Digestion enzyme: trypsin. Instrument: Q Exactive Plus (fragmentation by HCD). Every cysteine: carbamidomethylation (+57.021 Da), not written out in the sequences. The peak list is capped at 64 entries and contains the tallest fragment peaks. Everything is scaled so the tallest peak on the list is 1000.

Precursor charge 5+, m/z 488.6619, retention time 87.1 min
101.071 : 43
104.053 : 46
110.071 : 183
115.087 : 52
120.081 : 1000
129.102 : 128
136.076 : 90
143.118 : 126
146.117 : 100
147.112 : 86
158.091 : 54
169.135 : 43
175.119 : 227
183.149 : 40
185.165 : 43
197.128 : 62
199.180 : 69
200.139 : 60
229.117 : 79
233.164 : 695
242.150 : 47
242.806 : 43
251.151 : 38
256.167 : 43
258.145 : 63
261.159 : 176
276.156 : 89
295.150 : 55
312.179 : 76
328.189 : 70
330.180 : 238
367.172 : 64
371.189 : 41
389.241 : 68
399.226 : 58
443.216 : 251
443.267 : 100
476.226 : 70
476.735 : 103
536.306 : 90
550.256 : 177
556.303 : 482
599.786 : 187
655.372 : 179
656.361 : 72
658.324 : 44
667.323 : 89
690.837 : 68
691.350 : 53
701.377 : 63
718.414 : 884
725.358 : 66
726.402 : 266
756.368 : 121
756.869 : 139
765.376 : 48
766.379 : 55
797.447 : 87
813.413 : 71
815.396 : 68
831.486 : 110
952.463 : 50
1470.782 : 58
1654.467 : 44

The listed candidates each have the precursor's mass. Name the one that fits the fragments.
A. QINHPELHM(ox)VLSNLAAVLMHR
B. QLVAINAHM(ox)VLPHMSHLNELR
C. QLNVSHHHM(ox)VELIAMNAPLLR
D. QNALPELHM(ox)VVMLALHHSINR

QINHPELHM(ox)VLSNLAAVLMHR, labeled A. b and y ions matched in the spectrum: 13 for A, 2 for B, 3 for C and 1 for D.

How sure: 99%
Fragment annotation:
| m/z | ion |
|---|---|
| 556.303 | y4 |
| 726.402 | y6 |
| 443.216 | y3 |
| 175.119 | y1 |
| 599.786 | b10-NH3^2 |
| 110.071 | imm(H) |
| 655.372 | y5 |
| 550.256 | b9-NH3^2 |
| 756.869 | b13-NH3^2 |
| 756.368 | b13-H2O^2 |
| 476.735 | b8-NH3^2 |
| 797.447 | y7 |
| 312.179 | y2 |
| 813.413 | b14-NH3^2 |
| 476.226 | b4-NH3 |
| 328.189 | y5^2 |
| 815.396 | b7-NH3 |
| 1470.782 | y13 |
| 399.226 | y7^2 |
| 295.150 | y2-NH3 |
| 158.091 | y1-NH3 |
| 952.463 | b8-NH3 |
| 765.376 | b13^2 |
| 242.150 | b2 |
| 104.053 | imm(M) |
| 101.071 | a1 |
| 242.806 | y6^3 |
| 256.167 | internal-LAA |